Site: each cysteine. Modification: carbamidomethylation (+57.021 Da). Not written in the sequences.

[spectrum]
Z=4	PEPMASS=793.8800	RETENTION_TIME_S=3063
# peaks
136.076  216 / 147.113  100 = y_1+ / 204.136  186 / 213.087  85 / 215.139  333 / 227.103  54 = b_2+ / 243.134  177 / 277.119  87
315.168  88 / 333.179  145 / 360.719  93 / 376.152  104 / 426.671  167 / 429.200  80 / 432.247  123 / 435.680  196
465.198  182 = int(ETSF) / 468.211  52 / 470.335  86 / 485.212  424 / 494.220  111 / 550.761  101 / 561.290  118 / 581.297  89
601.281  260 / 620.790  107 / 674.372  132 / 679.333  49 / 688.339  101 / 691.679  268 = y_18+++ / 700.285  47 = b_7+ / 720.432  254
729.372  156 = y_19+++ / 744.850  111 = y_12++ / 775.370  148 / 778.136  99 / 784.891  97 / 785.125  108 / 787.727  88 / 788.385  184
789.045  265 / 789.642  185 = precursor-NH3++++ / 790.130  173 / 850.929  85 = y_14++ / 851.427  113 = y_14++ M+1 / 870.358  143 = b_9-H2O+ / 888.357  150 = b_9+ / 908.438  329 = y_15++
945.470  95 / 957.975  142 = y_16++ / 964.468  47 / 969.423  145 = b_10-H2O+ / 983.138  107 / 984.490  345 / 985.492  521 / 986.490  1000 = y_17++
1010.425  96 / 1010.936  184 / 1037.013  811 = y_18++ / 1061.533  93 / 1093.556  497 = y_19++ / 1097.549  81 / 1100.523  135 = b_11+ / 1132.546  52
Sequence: PEGEGTESTVITGVDIVM[Oxidation]NHHLQETSFTK - 0.90
PTMs: oxidation on M18 | Chemical formula: C135H214N36O50S | Theoretical neutral mass: 3171.5030 Da | Precursor error: -3.8 ppm | From protein: Translationally-controlled tumor protein (TPT1, P13693) | Residues: 57-85 | Protein's organism: Homo sapiens | Observed mass: 3171.491 Da | Stretches of unproven order: P1-E2, G3-E7, S8-T9, I16-V17, M18-T28

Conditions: Species sampled: Homo sapiens. The spectra were recorded with HCD fragmentation.